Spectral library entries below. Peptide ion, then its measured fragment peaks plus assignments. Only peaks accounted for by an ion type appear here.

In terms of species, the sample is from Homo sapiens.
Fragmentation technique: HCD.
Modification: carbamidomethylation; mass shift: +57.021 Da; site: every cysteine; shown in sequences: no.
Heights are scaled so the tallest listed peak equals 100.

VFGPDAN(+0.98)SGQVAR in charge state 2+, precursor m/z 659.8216
120.080	82	imm F
158.092	11	y1-NH3
175.119	63	y1
219.149	100	a2
246.155	22	y2
247.144	36	b2
270.108	60	int. GPD
284.123	20	int. PDA
304.166	13	b3
341.144	25	int. GPDA
345.225	13	y3
399.154	9	int. PDAN(+0.98)
473.287	9	y4
499.245	10	y10-H2O++
508.250	83	y10++
527.758	13	y11-H2O++
530.312	42	y5
536.762	19	y11++
Estimated probability: 99%

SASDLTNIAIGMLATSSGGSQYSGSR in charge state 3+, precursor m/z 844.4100
131.082	10	a2
136.076	44	imm Y
157.134	12	int. IA-CO
159.077	19	b2
175.120	29	y1
185.129	32	int. IA
201.124	23	int. DL-CO
216.099	19	int. TN
228.135	10	int. NI
229.119	12	int. DL
319.174	22	y3
406.206	30	y4
569.266	36	y5
689.317	10	b7
697.328	22	y6
784.375	32	b8-H2O
802.396	32	b8
841.379	62	y8
855.430	11	b9-H2O
856.415	18	b9-NH3
873.438	19	b9
898.404	100	y9
985.437	79	y10
1043.547	32	b11
1054.468	12	y11-H2O
1072.461	68	y11
1173.521	75	y12
1227.541	10	y13-NH3
1244.563	37	y13
Estimated probability: 99%